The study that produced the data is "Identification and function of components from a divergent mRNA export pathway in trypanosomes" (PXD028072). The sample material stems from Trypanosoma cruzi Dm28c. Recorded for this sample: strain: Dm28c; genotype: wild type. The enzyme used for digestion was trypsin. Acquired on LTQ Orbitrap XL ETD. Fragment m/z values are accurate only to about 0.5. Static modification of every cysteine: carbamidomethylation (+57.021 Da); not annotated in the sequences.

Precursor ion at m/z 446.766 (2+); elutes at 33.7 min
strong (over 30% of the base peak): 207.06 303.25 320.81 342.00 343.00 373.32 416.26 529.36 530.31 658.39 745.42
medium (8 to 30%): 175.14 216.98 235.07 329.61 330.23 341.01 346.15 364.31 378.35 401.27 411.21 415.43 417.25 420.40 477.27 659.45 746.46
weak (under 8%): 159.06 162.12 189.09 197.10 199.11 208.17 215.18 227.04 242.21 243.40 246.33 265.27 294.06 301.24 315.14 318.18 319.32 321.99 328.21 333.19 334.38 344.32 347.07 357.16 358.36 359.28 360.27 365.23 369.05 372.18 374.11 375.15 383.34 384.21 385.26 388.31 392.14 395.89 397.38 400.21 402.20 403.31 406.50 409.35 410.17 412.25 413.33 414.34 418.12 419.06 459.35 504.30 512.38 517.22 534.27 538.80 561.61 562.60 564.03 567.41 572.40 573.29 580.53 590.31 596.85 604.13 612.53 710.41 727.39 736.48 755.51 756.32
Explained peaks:
* 175.14 = y1
* 303.25 = y2
* 416.26 = y3
* 529.36 = y4
* 658.39 = y5
* 329.61 = y5^2+
* 745.42 = y6
* 373.32 = y6^2+
* 235.07 = b2
* 477.27 = b4
* 590.31 = b5
* 512.38 = y4-NH3
* 727.39 = y6-H2O
* 216.98 = b2-H2O
* 346.15 = b3-H2O
* 207.06 = a2
* 364.31 = y6-H2O^2+ or b3
* 417.25 = y3 13C
* 530.31 = y4 13C
* 659.45 = y5 13C
* 746.46 = y6 13C
Sequence: FSELLKR
Confidence: 99%
Bond coverage: 6 of 6
Protein: C2 domain-containing protein (TCDM_11424, V5B4V3)
Protein positions: 907-913
Protein's organism: Trypanosoma cruzi
Precursor neutral mass: 891.517 Da